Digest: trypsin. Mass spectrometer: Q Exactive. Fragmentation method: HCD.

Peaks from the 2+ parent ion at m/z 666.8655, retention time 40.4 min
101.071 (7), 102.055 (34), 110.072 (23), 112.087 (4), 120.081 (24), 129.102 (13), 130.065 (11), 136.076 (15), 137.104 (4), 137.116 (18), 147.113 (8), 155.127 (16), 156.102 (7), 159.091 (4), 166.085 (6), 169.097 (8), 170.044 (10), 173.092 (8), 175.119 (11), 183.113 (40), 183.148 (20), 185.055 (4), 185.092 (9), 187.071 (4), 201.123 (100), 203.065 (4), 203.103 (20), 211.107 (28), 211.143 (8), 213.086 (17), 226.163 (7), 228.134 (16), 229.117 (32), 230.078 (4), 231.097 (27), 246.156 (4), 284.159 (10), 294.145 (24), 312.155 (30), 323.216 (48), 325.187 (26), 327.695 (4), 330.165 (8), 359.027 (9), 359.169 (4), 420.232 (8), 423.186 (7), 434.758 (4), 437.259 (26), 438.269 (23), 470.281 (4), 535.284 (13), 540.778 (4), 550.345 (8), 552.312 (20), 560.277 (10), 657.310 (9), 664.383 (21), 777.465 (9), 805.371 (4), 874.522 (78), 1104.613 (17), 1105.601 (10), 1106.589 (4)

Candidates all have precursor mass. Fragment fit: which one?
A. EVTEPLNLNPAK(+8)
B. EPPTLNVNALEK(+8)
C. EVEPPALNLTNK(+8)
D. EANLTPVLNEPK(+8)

Option: A; peptide: EVTEPLNLNPAK(+8).

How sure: 0.99
Fragment matches: a1 102.055 | y1-H2O 137.116 | y1 155.127 | int PA 169.097 | int PL-CO 183.148 | a2 201.123 | int TE-CO 203.103 | b2-H2O 211.107 | int PL 211.143 | int TE-H2O 213.086 | y2 226.163 | int LN 228.134 | b2 229.117 | int TE 231.097 | b3-H2O 312.155 | y3 323.216 | int PLN 325.187 | b3 330.165 | y4-NH3 420.232 | y4 437.259 | int PLNL 438.269 | y5 550.345 | int PLNLN 552.312 | y6 664.383 | y7 777.465 | y8 874.522 | y10 1104.613